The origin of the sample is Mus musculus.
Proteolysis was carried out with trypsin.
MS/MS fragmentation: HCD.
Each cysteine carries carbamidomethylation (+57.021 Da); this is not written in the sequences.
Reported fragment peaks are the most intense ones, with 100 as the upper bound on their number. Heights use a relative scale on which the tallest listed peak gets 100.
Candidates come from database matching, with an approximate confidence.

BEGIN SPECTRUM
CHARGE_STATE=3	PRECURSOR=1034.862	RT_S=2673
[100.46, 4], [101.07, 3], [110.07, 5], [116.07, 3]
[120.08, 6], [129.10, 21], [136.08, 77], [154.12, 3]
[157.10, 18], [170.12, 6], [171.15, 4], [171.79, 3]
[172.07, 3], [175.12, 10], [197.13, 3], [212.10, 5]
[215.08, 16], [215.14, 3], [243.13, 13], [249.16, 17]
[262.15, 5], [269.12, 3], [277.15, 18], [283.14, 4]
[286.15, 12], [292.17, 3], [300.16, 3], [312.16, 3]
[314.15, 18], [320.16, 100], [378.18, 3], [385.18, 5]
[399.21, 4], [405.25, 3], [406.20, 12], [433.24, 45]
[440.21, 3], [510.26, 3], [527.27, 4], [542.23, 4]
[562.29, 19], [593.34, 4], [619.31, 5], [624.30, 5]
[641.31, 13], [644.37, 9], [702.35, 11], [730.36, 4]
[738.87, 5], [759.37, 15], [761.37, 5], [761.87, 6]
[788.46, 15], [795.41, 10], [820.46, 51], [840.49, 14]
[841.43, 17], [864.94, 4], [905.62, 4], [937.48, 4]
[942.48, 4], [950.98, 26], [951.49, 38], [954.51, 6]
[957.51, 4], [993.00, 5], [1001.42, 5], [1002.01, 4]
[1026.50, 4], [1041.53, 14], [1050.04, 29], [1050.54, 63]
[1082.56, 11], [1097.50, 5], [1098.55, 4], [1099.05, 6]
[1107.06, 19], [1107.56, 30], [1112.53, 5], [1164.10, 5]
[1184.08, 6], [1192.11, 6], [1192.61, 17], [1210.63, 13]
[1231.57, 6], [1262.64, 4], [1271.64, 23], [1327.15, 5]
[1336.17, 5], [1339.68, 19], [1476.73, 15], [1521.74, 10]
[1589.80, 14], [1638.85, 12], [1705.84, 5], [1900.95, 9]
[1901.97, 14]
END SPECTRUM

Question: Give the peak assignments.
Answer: y1 +R 175.12 | y2 +S 262.15 | y3 +H 399.21 | y4 +Q 527.27 | y5 +N 641.31 | y7 +SL 841.43 | y8 +L 954.51 | y9 +Q 1082.56 | y10 +Q 1210.63 | y11 +E 1339.68 | y12 +H 1476.73 | y12^2+ 738.87 | y13 +L 1589.80 | y13^2+ 795.41 | y16 +PVD 1900.95 | y16^2+ 950.98 | y18^2+ +PT 1050.04 | y19^2+ +N 1107.06 | y21^2+ +GI 1192.11 | b1 +(carb)-L 157.10 | b2 +Y 320.16 | b3 +L 433.24 | b4 +E 562.29 | b5 +G 619.31 | y5-H2O^2+ 312.16 | y8-NH3 937.48 | y10-H2O 1192.61 | y12-NH3^2+ 730.36 | y16-NH3^2+ 942.48 | y17-NH3^2+ 993.00 | y18-NH3^2+ 1041.53 | y19-NH3^2+ 1098.55 | y23-NH3^2+ 1262.64 | y24-NH3^2+ 1327.15 | b6-H2O 702.35 | b7-H2O 759.37 | b18-H2O^2+ 1002.01 | a1 129.10 | a2 292.17 | a3 405.25 | int(PV) 197.13 | int(NP) 212.10 | int(LE-CO) 215.14 | int(LE) 243.13 | int(YL-CO) 249.16 | int(YL) 277.15 | int(LEG) 300.16 | int(YLE) 406.20 | int(PTPVD) 510.26 | immonium Q 101.07 | immonium H 110.07 | immonium Y 136.08 | y16^2+ isotope 951.49 | y18^2+ isotope 1050.54 | y19-NH3^2+ isotope 1099.05 | y19^2+ isotope 1107.56 | y16 isotope 1901.97

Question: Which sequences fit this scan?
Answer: (carb)-LYLEGTGINPTPVDLHEQQLSLNQHSR [good]

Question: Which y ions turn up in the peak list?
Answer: y1, y2, y3, y4, y5, y7, y8, y9, y10, y11, y12, y13, y16, y18, y19 and y21.